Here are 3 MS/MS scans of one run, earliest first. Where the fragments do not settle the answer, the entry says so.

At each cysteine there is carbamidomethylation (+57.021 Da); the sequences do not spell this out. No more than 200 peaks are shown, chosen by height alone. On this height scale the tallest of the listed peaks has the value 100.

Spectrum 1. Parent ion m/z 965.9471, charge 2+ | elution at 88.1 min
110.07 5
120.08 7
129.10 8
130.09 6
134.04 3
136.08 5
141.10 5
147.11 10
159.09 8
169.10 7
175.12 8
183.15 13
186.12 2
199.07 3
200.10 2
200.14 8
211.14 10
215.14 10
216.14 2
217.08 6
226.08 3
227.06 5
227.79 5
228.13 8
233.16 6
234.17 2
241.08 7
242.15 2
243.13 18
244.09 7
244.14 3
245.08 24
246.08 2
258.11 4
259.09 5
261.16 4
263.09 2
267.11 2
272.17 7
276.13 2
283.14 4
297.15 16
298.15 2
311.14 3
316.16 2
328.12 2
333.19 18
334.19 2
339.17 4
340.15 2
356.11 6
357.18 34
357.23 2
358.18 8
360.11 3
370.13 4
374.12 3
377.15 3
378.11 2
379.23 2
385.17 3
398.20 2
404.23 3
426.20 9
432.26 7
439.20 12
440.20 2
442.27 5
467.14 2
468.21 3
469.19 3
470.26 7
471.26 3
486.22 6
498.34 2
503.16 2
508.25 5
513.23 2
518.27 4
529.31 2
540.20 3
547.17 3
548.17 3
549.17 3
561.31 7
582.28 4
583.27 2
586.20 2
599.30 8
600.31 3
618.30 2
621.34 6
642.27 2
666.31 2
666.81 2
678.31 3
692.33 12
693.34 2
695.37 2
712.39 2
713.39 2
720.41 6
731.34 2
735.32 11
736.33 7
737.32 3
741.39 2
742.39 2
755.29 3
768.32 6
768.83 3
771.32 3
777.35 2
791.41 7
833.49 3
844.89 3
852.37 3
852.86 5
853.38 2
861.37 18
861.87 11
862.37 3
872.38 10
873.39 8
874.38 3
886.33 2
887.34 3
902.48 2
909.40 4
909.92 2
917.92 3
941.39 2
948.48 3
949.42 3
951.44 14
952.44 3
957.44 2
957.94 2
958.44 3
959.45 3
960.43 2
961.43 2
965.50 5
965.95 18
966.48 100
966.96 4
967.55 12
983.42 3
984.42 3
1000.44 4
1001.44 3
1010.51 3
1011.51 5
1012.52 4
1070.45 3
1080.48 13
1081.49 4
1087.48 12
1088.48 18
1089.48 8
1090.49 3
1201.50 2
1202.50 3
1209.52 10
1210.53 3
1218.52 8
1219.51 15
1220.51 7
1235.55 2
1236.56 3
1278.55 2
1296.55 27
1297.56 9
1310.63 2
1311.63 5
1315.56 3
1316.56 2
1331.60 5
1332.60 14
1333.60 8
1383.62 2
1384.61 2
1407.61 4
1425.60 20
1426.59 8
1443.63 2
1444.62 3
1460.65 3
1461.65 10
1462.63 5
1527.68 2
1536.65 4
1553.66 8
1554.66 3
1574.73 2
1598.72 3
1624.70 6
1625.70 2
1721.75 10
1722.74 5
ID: none found

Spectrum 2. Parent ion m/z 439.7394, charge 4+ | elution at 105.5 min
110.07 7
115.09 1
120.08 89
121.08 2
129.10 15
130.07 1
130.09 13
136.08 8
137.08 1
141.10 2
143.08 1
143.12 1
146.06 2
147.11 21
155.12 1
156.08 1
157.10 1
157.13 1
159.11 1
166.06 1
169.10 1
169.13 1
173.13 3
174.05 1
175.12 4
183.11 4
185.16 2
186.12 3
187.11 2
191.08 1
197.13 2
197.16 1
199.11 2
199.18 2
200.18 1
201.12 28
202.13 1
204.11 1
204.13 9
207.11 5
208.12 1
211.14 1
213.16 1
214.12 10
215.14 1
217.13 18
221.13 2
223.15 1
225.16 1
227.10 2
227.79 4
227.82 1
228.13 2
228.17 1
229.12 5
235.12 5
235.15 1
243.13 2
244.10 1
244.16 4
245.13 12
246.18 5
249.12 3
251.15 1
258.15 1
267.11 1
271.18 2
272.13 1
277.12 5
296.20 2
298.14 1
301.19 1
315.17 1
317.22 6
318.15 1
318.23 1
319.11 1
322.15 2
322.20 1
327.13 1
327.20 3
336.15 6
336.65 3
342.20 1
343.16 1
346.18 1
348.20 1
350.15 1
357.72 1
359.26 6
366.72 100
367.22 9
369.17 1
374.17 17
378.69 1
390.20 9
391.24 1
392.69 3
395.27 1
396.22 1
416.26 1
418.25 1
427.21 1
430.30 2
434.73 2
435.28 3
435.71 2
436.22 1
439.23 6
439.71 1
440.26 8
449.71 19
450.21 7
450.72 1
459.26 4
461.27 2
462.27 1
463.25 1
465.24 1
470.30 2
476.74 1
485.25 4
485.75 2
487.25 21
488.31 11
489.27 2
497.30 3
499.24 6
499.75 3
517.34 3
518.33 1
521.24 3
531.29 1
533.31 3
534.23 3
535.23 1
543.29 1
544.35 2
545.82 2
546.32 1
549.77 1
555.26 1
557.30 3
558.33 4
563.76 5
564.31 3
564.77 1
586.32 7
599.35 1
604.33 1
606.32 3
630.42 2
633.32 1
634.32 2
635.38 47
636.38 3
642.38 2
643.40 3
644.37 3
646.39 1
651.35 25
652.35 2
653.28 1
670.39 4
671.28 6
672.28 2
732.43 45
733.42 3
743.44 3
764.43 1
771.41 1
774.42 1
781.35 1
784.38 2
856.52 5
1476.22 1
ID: RDFN[Deamidated]HINVELSLLGK, 0.95
Calculated monoisotopic mass: 1754.9315 Da; Precursor mass error: -1.7 ppm; Matched intensity: 29%
Fragment assignments:
147.11  y1
204.13  y2
317.22  y3
159.11  y3^2+
430.30  y4
517.34  y5
630.42  y6
272.13  b2
534.23  b4
671.28  b5
336.15  b5^2+
784.38  b6
392.69  b6^2+
449.71  b7^2+
499.24  b8^2+
563.76  b9^2+
129.10  y1-18
130.09  y1-17
186.12  y2-18
187.11  y2-17
653.28  b5-18
555.26  b9-17^2+
327.20  internal INV
342.20  internal VEL
343.16  internal NVE
110.07  H immonium
120.08  F immonium
121.08  F immonium isotope
336.65  b5^2+ isotope
450.21  b7^2+ isotope
450.72  b7^2+ 2nd isotope
535.23  b4 isotope
672.28  b5 isotope

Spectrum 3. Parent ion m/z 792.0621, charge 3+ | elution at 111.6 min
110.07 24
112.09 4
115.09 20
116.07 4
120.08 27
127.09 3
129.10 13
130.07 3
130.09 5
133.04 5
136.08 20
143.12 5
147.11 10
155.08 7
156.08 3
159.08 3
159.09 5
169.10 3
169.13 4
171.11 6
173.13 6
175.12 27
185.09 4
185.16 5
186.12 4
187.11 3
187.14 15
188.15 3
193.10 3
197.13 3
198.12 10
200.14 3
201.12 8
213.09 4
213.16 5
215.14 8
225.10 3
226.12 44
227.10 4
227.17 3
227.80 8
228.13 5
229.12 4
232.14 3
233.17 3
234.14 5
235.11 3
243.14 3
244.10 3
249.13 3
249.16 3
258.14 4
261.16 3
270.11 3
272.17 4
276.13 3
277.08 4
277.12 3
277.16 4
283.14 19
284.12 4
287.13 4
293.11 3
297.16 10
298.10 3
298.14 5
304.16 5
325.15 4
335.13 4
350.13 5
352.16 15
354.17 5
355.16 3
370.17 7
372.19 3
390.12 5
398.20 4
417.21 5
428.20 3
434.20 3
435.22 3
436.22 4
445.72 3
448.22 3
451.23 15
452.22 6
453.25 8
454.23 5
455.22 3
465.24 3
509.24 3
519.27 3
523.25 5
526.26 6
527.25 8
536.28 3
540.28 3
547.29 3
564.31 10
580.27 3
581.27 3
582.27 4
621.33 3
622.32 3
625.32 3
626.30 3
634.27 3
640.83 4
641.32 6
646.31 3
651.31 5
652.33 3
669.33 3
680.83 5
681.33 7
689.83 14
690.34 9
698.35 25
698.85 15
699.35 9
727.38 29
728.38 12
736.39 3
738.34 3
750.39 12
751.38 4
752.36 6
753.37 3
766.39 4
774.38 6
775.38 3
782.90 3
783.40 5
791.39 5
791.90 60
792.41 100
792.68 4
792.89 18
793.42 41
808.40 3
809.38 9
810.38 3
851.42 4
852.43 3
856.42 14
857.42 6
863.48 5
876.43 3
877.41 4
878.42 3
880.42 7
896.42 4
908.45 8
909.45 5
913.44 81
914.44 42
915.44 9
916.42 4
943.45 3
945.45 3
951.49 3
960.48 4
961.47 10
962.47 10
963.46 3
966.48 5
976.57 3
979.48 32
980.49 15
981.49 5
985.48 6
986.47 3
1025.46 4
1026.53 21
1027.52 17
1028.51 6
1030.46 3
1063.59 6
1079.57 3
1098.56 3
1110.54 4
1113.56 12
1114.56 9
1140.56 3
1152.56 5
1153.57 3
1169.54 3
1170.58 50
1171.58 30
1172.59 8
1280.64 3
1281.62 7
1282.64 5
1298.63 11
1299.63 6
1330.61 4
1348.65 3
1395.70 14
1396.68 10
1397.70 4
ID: VAGPQPAQ[Deamidated]TGAPQGSLGEYLFER, 0.60 / VAGPQ[Deamidated]PAQTGAPQGSLGEYLFER, 0.30
The fragments leave the site open.
Fragment assignments, assuming the first:
175.12  y1
304.16  y2
451.23  y3
226.12  y3^2+
564.31  y4
727.38  y5
856.42  y6
913.44  y7
1026.53  y8
1113.56  y9
1170.58  y10
1298.63  y11
1395.70  y12
698.35  y12^2+
877.41  y16^2+
961.47  y18^2+
171.11  b2
453.25  b5
851.42  b9
908.45  b10
979.48  b11
1348.65  b15
287.13  y2-17
434.20  y3-17
547.29  y4-17
896.42  y7-17
448.22  y7-18^2+
1152.56  y10-18
1280.64  y11-18
1281.62  y11-17
641.32  y11-17^2+
689.83  y12-17^2+
436.22  b5-17
962.47  b11-17
143.12  a2
200.14  a3
951.49  a11
127.09  internal GP-28
155.08  internal GP
159.08  internal TG
169.10  internal PA
173.13  internal SL-28
201.12  internal SL
233.17  internal LF-28
249.13  internal FE-28
249.16  internal YL-28
258.14  internal GSL
261.16  internal LF
277.12  internal FE
277.16  internal YL
283.14  internal GPQ
293.11  internal EY
297.16  internal QPA
298.14  internal PAQ[Deamidated]
350.13  internal GEY
354.17  internal AGPQ
370.17  internal PQGS
523.25  internal PQPAQ[Deamidated]
527.25  internal PAQ[Deamidated]TGA
112.09  R-17 immonium
120.08  F immonium
136.08  Y immonium
690.34  y12-17^2+ isotope
698.85  y12^2+ isotope
699.35  y12^2+ 2nd isotope
728.38  y5 isotope
852.43  b9 isotope
857.42  y6 isotope
909.45  b10 isotope
914.44  y7 isotope
915.44  y7 2nd isotope
963.46  b11-17 isotope
980.49  b11 isotope
981.49  b11 2nd isotope
1114.56  y9 isotope
1153.57  y10-18 isotope
1171.58  y10 isotope
1172.59  y10 2nd isotope
1299.63  y11 isotope

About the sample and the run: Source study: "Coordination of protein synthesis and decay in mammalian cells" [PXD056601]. The sample derives from Mus musculus. Digestion of the proteins employed trypsin. Instrument: Orbitrap Exploris 480 (fragmentation by HCD).